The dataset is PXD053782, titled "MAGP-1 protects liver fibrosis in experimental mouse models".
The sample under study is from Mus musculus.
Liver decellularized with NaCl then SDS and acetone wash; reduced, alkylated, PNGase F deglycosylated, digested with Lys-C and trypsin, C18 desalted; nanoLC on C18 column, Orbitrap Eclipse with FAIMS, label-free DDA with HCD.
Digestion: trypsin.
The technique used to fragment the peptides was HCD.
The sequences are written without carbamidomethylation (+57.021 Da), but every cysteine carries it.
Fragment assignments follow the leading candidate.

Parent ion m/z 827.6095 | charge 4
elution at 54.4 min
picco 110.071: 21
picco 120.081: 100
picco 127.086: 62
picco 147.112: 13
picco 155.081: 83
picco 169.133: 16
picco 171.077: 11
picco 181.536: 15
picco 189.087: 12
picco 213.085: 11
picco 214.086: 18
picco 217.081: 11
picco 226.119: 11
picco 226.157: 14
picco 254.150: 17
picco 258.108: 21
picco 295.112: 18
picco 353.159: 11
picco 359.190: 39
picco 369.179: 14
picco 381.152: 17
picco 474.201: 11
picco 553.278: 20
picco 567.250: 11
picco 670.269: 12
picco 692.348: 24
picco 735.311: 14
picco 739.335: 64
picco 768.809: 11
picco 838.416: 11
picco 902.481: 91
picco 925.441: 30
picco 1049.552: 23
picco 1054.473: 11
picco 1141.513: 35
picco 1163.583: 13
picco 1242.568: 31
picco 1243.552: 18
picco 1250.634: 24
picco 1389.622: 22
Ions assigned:
- imm H, 110.071
- imm F, 120.081
- a2, 127.086
- y1, 147.112
- b2, 155.081
- internal TS-H2O, 171.077
- internal TS, 189.087
- internal PD, 213.085
- internal SE, 217.081
- a3, 226.157
- b3, 254.150
- internal EGA, 258.108
- internal FM[+15.9949], 295.112
- y3, 359.190
- b4, 369.179
- internal GEGH, 381.152
- y5, 553.278
- b11-H2O++, 567.250
- y7, 739.335
- y8, 838.416
- y9, 925.441
- y10, 1054.473
- y11, 1141.513
- y12, 1242.568
- y13, 1389.622
Proposed peptide: GPVDGLCDHSLSEEGAFM[+15.9949]FTSESVGEGHPDK - highly likely
Chemical formula: C139H207N37O53S2
Cleavages seen: 13 of 30
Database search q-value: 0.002
Source protein: S-adenosylmethionine synthase isoform type-1 (Mat1a, Q91X83)
Protein positions: 3-33
Taxon: Mus musculus
Measured neutral mass: 3306.409 Da
Peptide ends: one end was not made by the enzyme
Residues whose order the peaks leave open: G1-P2, G5-M18, G25-E26, G27-H28, P29-D30